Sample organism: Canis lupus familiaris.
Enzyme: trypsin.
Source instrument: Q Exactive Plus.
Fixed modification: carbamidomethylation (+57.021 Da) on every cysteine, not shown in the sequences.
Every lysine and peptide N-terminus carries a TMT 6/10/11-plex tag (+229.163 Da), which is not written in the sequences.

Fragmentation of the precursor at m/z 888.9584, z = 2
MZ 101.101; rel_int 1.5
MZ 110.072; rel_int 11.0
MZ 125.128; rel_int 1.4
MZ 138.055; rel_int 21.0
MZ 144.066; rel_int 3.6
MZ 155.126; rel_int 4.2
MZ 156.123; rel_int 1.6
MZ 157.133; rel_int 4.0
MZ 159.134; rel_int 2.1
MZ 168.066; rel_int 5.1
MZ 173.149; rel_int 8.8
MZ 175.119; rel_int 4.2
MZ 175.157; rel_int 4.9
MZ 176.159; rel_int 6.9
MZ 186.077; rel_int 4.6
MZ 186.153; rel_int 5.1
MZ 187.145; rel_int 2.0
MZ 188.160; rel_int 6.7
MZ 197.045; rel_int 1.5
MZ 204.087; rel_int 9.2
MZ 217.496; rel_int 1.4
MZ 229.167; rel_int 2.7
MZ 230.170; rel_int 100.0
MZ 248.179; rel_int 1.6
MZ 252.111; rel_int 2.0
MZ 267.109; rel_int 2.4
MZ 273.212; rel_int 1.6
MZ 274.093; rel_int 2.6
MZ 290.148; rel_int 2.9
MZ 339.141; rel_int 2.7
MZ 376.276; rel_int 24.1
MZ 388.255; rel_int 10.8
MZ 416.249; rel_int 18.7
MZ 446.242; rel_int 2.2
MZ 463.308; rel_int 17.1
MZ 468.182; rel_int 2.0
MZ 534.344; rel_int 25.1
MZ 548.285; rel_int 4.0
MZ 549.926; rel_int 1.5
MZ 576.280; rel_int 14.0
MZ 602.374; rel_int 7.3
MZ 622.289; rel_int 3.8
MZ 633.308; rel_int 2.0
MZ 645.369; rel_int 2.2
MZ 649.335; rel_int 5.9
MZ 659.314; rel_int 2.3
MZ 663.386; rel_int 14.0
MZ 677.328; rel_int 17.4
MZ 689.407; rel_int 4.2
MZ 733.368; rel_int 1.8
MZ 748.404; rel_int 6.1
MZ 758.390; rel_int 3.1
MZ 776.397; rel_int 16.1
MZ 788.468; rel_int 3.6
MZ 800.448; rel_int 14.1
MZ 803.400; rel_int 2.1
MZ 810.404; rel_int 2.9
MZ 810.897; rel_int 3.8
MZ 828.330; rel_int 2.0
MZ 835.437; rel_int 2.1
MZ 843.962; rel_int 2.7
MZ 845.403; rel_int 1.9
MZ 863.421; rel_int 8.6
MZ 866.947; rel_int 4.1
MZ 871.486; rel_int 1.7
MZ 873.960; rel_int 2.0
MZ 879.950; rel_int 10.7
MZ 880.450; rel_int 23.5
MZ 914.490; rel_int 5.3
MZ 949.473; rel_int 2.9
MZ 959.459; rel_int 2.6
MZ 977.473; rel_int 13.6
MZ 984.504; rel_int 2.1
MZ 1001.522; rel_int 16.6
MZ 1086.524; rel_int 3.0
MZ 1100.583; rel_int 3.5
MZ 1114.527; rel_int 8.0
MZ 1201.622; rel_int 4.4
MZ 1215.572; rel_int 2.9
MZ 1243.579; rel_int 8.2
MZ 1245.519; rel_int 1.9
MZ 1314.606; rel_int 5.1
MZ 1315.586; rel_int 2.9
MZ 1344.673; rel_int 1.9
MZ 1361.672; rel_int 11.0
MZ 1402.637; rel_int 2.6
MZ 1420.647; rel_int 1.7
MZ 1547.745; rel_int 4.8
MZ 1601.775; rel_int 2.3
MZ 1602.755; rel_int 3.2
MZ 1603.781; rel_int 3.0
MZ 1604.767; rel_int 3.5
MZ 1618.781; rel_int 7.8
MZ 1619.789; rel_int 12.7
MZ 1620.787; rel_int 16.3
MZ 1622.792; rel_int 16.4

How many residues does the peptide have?
11 amino acid residues.

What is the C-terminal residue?
K, lysine.

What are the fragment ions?
H immonium 110.072
cleaved tag 230.170
internal NH 252.111
internal HE 267.109
internal SNH 339.141
y1 376.276
a1 388.255
b1 416.249
y2 463.308
internal SNHE 468.182
y3 534.344
a2 548.285
b2 576.280
b8++ 622.289
a3 649.335
b3-H2O 659.314
y4 663.386
b3 677.328
a4 748.404
b4-H2O 758.390
b4 776.397
y5 800.448
a5 835.437
b5 863.421
precursor-H2O++ 879.950
precursor-NH3++ 880.450
y6 914.490
a6 949.473
b6-H2O 959.459
b6 977.473
y7-NH3 984.504
y7 1001.522
y8 1100.583
b7 1114.527
a8 1215.572
b8 1243.579
b9 1314.606
y10 1361.672

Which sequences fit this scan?
WCTVSNHEASK (99%)